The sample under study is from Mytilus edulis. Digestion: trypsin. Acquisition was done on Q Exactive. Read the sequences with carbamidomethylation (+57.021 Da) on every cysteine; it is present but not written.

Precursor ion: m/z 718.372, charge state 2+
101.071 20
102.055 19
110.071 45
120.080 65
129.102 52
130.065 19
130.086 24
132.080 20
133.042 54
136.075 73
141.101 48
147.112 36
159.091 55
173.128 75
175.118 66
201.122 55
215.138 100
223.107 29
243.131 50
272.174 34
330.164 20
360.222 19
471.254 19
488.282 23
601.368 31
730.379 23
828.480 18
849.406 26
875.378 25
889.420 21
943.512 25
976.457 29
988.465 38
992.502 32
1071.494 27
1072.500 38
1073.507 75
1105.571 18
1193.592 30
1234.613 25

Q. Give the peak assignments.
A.
147.112 y1
360.222 y3
488.282 y4
601.368 y5
828.480 y7
943.512 y8
1193.592 y10
243.131 b2
330.164 b3
129.102 y1-H2O
130.086 y1-NH3
471.254 y4-NH3
215.138 a2
101.071 imm Q
102.055 imm E
136.075 imm Y

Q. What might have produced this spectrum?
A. LESYDNILQNVK
Match confidence: very high, 99%